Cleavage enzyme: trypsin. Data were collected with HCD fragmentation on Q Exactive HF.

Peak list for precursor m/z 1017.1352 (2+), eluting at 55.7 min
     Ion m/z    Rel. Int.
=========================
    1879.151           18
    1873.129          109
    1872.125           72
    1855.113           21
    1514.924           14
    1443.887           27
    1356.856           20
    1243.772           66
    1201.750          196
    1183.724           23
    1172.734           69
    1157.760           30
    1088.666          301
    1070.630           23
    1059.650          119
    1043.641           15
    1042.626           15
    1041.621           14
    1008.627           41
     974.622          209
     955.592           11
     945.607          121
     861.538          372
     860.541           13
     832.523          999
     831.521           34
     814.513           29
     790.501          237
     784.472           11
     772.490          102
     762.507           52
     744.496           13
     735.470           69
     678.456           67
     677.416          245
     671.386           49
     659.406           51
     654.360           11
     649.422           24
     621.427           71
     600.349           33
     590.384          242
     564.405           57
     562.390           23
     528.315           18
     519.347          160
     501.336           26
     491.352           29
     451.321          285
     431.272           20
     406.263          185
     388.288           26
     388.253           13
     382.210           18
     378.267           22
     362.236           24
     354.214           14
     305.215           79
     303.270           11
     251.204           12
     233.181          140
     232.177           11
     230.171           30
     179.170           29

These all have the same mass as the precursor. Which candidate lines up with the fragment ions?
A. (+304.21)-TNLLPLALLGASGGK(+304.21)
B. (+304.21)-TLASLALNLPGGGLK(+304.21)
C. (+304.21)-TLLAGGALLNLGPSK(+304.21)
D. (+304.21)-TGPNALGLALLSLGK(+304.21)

(+304.21)-TLASLALNLPGGGLK(+304.21), candidate B.

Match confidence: 0.99
Matched peaks:
451.321	y1
564.405	y2
621.427	y3
735.470	y5
832.523	y6
945.607	y7
1059.650	y8
1172.734	y9
1243.772	y10
1356.856	y11
1443.887	y12
1514.924	y13
814.513	y14²⁺
406.263	b1
519.347	b2
590.384	b3
677.416	b4
790.501	b5
861.538	b6
974.622	b7
1088.666	b8
1201.750	b9
1042.626	y8-NH3
501.336	b2-H2O
659.406	b4-H2O
772.490	b5-H2O
378.267	a1
491.352	a2
562.390	a3
649.422	a4
762.507	a5
1008.627	p-NH3²⁺
382.210	int(NLPG)
305.215	whole tag